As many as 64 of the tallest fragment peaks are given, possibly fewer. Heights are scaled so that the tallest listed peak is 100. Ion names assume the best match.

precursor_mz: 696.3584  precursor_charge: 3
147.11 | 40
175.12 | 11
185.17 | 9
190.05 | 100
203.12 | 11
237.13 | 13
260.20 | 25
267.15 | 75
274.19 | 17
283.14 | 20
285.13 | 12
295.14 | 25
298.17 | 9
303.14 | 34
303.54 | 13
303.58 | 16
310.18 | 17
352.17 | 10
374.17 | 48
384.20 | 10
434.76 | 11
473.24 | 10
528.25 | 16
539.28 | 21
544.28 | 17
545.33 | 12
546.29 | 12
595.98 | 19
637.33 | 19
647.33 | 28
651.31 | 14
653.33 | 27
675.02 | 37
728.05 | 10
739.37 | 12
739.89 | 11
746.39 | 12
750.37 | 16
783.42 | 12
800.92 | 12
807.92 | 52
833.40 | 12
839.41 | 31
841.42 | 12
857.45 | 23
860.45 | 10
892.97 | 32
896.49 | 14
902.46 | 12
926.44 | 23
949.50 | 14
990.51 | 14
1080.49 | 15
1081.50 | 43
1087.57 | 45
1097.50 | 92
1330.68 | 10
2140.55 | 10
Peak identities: y1 = 147.11, y2 = 260.20, y9 = 990.51, y10 = 1087.57, y12 = 1330.68, y14^2 = 807.92, y15^2 = 857.45, y16^2 = 892.97, y17^2 = 949.50, b1 = 190.05, b2 = 303.14, b3 = 374.17, b4 = 473.24, b3-CH4SO = 310.18, b6-H2O = 739.37, parent-CH4SO^3 = 675.02, internal VHF = 384.20, internal HFDK = 528.25
Candidates:
#1 [Acetyl]-M[Oxidation]IAVHFDKPGGPENLYLK 0.99
Mods: acetylation on the N-terminus and oxidation on M1; Calculated monoisotopic mass: 2086.0557 Da; Precursor error: -1.1 ppm; Backbone bonds with an ion: 9 of 17; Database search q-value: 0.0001; From protein: Tumor protein p53 inducible protein 3 (TP53I3, Q0VC75); Location: 1-18; Species: Bos taurus

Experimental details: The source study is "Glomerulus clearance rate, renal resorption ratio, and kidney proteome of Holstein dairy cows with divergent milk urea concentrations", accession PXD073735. The sample derives from Bos taurus. Sample conditions: strain: German Holstein; material: kidney cortex and medulla; medium: total mixed ration, 15% crude protein. Proteins were proteolysed with trypsin. Acquisition was done on Q Exactive HF.